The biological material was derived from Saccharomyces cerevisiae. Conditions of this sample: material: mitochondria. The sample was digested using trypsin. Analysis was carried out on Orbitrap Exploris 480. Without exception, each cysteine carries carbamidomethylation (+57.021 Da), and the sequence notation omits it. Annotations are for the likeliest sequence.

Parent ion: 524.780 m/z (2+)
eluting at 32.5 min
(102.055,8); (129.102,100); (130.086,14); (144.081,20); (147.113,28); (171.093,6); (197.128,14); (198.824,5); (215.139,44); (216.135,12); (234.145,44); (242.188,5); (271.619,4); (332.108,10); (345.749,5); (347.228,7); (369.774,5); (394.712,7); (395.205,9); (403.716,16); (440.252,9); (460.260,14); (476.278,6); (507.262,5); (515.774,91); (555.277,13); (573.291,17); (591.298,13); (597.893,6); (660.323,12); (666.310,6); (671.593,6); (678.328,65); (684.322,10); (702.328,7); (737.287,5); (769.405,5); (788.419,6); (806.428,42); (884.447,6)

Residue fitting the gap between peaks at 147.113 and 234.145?
Taking the difference yields 87.032, in agreement with serine (S), residue mass 87.032.

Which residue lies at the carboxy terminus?
It is lysine (K).

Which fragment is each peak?
mz,ion
102.055,a1
129.102,y1-18
130.086,y1-17
147.113,y1
215.139,a2
216.135,y2-18
234.145,y2
242.188,internal LK
332.108,internal SDE
347.228,y3
394.712,y7-18^2
395.205,y7-17^2
403.716,y7^2
440.252,b4-18
460.260,y8^2
476.278,y4
515.774,prec-18^2
555.277,b5-18
573.291,b5
591.298,y5
660.323,y6-18
678.328,y6
684.322,b6-18
702.328,b6
788.419,y7-18
806.428,y7
884.447,b8-18

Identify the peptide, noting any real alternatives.
ELKSDEISK
Confidence: very high

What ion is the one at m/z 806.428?
You are looking at y7 at m/z 806.428, which corresponds to the last 7 residues (KSDEISK), charge 1+.

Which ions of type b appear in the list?
b5 and b6.

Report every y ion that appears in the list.
y1, y2, y3, y4, y5, y6, y7 and y8.

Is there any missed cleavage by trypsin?
Missed cleavages: 1; C-terminal to K3.